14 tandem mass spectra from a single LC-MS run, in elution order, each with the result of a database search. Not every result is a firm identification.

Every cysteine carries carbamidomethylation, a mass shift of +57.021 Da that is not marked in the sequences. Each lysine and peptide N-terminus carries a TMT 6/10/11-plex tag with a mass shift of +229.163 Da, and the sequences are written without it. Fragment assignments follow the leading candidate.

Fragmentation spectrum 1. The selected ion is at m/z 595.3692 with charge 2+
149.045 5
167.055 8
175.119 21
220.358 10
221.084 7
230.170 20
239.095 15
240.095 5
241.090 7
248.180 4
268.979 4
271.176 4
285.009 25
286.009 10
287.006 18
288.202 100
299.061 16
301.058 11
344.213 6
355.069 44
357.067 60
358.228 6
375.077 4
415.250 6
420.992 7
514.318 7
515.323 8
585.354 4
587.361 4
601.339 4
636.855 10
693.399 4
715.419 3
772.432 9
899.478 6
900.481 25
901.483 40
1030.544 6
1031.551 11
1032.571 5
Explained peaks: {"358.228": "b1", "230.170": "tag ion"}
ID: QLAASNK - low
Likely co-fragmented peptide: NAVAQADIR, charge 2, m/z 593.84; its peaks: y1 175.119, y2 288.202, b2 415.250, b3 514.318, b4 585.354, y7 772.432, b7 899.478

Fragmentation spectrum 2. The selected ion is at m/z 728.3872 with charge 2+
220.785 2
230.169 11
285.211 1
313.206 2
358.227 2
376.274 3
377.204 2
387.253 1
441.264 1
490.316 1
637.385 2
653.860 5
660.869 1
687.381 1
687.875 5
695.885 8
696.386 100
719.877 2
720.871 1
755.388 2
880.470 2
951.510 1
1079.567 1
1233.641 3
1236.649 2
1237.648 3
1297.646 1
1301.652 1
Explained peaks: {"376.274": "y1", "490.316": "y2", "637.385": "y3", "880.470": "y5", "951.510": "y6", "1079.567": "y7", "377.204": "b1", "441.264": "b2-CH4SO", "755.388": "b5-CH4SO", "696.386": "precursor-CH4SO(2+)", "719.877": "precursor-NH3(2+)", "230.169": "tag ion"}
ID: M[+15.9949]QANEFNK - high

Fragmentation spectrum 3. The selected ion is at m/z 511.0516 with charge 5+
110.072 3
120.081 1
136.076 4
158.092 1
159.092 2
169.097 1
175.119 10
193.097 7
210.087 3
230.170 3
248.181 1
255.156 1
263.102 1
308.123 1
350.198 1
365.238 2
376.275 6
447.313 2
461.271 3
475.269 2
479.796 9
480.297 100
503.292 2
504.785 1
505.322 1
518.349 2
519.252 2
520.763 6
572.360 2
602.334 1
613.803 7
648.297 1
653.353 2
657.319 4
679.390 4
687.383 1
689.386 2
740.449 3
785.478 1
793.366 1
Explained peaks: {"376.275": "y1", "505.322": "y2", "255.156": "b3(2+)", "793.366": "b12(2+)", "602.334": "y3-NH3", "350.198": "y4-NH3(2+)", "110.072": "immonium H", "120.081": "immonium F", "136.076": "immonium Y", "230.170": "tag ion"}
ID: HAAAENADYHFEYSPNEK - low

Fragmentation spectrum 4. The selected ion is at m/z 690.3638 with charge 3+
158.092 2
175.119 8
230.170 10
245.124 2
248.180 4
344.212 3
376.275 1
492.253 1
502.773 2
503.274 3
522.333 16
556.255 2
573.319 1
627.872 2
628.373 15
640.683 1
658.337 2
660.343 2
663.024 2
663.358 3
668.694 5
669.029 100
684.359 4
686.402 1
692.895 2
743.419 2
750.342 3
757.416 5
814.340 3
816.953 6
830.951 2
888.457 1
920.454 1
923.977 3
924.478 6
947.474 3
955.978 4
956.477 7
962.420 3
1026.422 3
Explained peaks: {"175.119": "y1", "556.255": "y4", "814.340": "y6", "1026.422": "y8", "344.212": "b1", "573.319": "b4", "686.402": "b5", "522.333": "b6(2+)", "628.373": "b8(2+)", "692.895": "b9(2+)", "757.416": "b10(2+)", "830.951": "b11(2+)", "158.092": "y1-NH3", "245.124": "y2-NH3", "492.253": "y4-CH4SO", "750.342": "y6-CH4SO", "962.420": "y8-CH4SO", "669.029": "precursor-CH4SO(3+)", "684.359": "precursor-H2O(3+)", "230.170": "tag ion"}
ID: NSAALKPDEEFM[+15.9949]SR - very high

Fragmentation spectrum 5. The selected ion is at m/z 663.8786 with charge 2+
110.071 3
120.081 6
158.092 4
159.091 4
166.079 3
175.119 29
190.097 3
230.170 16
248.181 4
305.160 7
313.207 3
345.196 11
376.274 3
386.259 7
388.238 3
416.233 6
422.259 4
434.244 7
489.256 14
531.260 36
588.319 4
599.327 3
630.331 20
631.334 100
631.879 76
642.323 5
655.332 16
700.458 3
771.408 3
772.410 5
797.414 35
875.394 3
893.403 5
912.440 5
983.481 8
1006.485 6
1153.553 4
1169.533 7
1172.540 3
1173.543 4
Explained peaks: {"376.274": "y1", "700.458": "y4", "631.879": "precursor-CH4SO(2+)", "230.170": "tag ion"}
ID: M[+15.9949]YSPNLK - high

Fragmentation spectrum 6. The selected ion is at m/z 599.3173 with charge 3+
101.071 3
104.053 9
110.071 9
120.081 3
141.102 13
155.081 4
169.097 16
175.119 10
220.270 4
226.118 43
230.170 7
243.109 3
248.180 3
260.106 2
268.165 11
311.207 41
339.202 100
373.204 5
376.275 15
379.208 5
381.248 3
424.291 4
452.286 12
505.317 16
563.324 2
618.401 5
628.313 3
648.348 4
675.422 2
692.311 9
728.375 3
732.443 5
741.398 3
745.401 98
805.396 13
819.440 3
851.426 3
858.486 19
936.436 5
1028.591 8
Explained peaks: {"376.275": "y1", "505.317": "y2", "618.401": "y3", "732.443": "y4", "692.311": "b4", "805.396": "b5", "936.436": "b6", "628.313": "b4-CH4SO", "741.398": "b5-CH4SO", "101.071": "immonium Q", "104.053": "immonium M", "230.170": "tag ion"}
ID: M[+15.9949]EADLMQNLEK - high

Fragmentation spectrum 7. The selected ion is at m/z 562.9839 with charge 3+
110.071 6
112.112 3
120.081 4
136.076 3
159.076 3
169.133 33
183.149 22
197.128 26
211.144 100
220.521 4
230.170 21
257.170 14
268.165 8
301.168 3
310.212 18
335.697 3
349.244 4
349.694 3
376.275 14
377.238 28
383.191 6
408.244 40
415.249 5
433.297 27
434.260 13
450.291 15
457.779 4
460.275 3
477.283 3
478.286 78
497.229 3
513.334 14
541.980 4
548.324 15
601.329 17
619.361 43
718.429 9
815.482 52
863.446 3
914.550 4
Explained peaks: {"376.275": "y1", "513.334": "y2", "257.170": "y2(2+)", "415.249": "b2", "601.329": "b3", "110.071": "immonium H", "120.081": "immonium F", "230.170": "tag ion"}
ID: NAWPFETVHK - high

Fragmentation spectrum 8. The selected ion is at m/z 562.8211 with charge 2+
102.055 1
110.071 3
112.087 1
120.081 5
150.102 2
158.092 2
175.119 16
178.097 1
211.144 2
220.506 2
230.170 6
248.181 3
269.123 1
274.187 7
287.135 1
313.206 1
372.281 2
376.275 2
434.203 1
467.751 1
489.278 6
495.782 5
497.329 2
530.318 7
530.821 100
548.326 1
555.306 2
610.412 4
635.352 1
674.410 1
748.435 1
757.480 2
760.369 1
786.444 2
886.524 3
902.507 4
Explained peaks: {"175.119": "y1", "635.352": "y5", "748.435": "y6", "674.410": "b4", "158.092": "y1-NH3", "287.135": "y2-NH3", "434.203": "y3-NH3", "497.329": "b3-CH4SO", "610.412": "b4-CH4SO", "757.480": "b5-CH4SO", "886.524": "b6-CH4SO", "530.821": "precursor-CH4SO(2+)", "102.055": "immonium E", "112.087": "immonium R-NH3", "120.081": "immonium F", "230.170": "tag ion"}
ID: M[+15.9949]LALFER - high

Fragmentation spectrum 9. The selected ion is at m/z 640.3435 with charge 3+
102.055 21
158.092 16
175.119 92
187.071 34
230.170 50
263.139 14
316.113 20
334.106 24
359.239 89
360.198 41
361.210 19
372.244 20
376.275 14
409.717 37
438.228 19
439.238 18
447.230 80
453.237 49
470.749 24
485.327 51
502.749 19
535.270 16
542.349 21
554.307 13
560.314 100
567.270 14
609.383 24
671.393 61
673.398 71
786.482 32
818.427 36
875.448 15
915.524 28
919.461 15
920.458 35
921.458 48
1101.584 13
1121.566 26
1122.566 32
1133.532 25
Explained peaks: {"175.119": "y1", "360.198": "y3", "447.230": "y4", "560.314": "y5", "673.398": "y6", "786.482": "y7", "915.524": "y8", "1101.584": "y10", "372.244": "b2", "485.327": "b3", "542.349": "b4", "671.393": "b5", "818.427": "b6", "875.448": "b7", "1133.532": "b9", "158.092": "y1-NH3", "187.071": "GE internal", "316.113": "GEE internal", "334.106": "GEM[+15.9949] internal", "102.055": "immonium E", "230.170": "tag ion"}
ID: AALGEM[+15.9949]GEELILSGQR - very high

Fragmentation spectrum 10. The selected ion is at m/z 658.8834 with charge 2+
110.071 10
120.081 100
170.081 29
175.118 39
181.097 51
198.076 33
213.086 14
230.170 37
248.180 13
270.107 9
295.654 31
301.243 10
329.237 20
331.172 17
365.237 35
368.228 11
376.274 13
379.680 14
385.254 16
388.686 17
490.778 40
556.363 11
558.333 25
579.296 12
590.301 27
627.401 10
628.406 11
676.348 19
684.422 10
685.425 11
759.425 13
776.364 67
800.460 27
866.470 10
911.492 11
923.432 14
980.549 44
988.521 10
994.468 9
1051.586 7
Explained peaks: {"175.118": "y1", "558.333": "y5", "988.521": "y9", "329.237": "b1", "759.425": "b5", "301.243": "a1", "230.170": "tag ion"}
ID: VIAMDGVNLR - high

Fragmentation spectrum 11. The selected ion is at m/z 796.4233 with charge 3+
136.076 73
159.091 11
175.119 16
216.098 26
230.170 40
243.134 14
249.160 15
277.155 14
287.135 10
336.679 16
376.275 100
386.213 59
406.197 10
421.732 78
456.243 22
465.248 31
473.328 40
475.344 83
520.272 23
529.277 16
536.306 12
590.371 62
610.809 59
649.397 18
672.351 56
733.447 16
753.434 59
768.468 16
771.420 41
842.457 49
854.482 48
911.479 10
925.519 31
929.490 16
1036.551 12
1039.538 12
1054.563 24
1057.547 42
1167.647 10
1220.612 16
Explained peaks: {"376.275": "y1", "475.344": "y2", "590.371": "y3", "753.434": "y4", "854.482": "y5", "925.519": "y6", "1054.563": "y7", "1167.647": "y8", "672.351": "b5", "771.420": "b6", "842.457": "b7", "929.490": "b8", "1057.547": "b9", "1220.612": "b10", "1036.551": "y7-H2O", "911.479": "b8-H2O", "1039.538": "b9-H2O", "216.098": "SQ internal", "243.134": "LE internal", "249.160": "YL-CO internal", "277.155": "YL internal", "287.135": "ASQ internal", "406.197": "YLE internal", "136.076": "immonium Y", "230.170": "tag ion"}
ID: GAQADVASQYLEATYDVK - very high

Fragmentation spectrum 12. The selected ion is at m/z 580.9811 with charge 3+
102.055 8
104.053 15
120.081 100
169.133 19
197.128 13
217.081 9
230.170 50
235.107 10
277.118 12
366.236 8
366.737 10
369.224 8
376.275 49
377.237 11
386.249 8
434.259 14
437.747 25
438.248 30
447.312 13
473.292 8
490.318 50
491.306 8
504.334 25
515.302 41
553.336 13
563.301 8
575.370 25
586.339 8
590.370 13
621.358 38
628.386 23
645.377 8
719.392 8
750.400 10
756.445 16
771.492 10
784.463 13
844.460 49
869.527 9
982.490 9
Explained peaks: {"376.275": "y1", "490.318": "y2", "621.358": "y3", "750.400": "y4", "515.302": "b3", "628.386": "b4", "844.460": "b6", "473.292": "y2-NH3", "217.081": "TD internal", "277.118": "FE internal", "102.055": "immonium E", "104.053": "immonium M", "120.081": "immonium F", "230.170": "tag ion"}
ID: DGIITDFEMNK - very high

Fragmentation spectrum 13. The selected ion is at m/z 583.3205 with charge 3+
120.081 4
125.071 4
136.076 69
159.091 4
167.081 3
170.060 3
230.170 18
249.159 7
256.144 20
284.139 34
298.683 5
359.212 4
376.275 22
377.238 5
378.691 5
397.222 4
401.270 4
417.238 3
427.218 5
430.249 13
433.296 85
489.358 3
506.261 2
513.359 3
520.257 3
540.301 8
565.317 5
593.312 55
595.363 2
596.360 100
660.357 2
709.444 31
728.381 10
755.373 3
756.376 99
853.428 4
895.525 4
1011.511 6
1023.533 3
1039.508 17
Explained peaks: {"376.275": "y1", "433.296": "y2", "596.360": "y3", "298.683": "y3(2+)", "709.444": "y4", "895.525": "y5", "359.212": "b1", "430.249": "b2", "593.312": "b3", "756.376": "b4", "853.428": "b5", "1039.508": "b6", "565.317": "a3", "728.381": "a4", "1011.511": "a6", "256.144": "PW-CO internal", "284.139": "PW internal", "397.222": "PWL internal", "520.257": "WLYG internal", "136.076": "immonium Y", "159.091": "immonium W", "230.170": "tag ion"}
ID: EAYYPWLYGK - very high

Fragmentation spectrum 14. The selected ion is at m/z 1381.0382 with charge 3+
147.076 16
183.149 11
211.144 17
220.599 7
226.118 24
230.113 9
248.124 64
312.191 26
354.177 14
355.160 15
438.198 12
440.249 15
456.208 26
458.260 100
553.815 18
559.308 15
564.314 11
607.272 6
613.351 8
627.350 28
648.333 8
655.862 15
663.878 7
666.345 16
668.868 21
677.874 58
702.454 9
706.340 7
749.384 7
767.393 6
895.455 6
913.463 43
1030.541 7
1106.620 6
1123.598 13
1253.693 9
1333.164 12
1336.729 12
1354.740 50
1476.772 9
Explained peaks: {"147.076": "y1", "248.124": "y2", "458.260": "y4", "559.308": "y5", "913.463": "y8", "1123.598": "y10", "1476.772": "y14", "702.454": "b2", "1106.620": "b5", "553.815": "b5(2+)", "1253.693": "b6", "627.350": "b6(2+)", "1354.740": "b7", "677.874": "b7(2+)", "1030.541": "b14(2+)", "1333.164": "b20(2+)", "230.113": "y2-H2O", "440.249": "y4-H2O", "895.455": "y8-H2O", "1336.729": "b7-H2O", "668.868": "b7-H2O(2+)", "183.149": "PL-CO internal", "211.144": "PL internal", "226.118": "PQ internal", "312.191": "TPL internal", "354.177": "GAPQ internal", "355.160": "PQE internal", "456.208": "PQET internal", "564.314": "PQGAPL internal", "607.272": "PPPDAE internal", "666.345": "PLPQET internal"}
ID: KDEFQFTPPPDAEVFDNTGAPQGAPLPQETPLTQ - high

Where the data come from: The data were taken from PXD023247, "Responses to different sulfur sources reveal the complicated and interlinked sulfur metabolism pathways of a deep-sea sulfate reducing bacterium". The sample originates from Oceanidesulfovibrio marinus. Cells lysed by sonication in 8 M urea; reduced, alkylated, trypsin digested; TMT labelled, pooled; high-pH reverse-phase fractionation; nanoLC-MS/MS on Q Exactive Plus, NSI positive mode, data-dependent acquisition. Recorded for this sample: run type: fraction series; strain: CS1; material: cells. Proteolytic enzyme: trypsin. Spectra from Q Exactive Plus, fragmentation method HCD.